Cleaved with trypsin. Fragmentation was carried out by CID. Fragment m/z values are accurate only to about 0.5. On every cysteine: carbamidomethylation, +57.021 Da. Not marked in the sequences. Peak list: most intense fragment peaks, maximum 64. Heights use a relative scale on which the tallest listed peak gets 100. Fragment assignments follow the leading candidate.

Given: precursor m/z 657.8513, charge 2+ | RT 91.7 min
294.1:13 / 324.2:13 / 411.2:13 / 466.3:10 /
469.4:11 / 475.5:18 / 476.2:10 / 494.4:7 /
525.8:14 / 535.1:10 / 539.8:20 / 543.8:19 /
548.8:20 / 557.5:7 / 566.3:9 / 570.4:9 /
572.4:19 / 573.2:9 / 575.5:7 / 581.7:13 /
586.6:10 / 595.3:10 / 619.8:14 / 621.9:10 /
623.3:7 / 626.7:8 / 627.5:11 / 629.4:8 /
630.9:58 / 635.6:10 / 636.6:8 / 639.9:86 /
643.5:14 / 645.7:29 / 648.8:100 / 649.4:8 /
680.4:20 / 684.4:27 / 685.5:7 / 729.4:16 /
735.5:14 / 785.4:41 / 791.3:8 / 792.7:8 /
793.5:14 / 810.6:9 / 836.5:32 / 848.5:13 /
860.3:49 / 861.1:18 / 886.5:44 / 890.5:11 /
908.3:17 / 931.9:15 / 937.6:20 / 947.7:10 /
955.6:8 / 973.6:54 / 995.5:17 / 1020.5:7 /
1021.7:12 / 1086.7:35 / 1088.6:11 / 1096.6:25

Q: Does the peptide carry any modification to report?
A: No, nothing to report.

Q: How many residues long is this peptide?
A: 11 residues long.

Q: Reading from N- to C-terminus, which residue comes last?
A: K, that is, lysine.

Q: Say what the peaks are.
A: 294.1 = y2 +FK | 570.4 = y4 +YI | 684.4 = y5 +N | 785.4 = y6 +T | 886.5 = y7 +T | 973.6 = y8 +S | 1086.7 = y9 +L | 1021.7 = b9 | 955.6 = y8-H2O | 324.2 = b3-H2O | 890.5 = b8-H2O | 648.8 = precursor-H2O++ | 685.5 = y5 M+1

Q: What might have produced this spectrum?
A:
1. EVLSTTNYIFK [secure]

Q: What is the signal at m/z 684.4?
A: The signal at m/z 684.4 corresponds to y5, namely the last 5 residues (NYIFK), charge 1+.

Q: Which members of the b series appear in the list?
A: b9.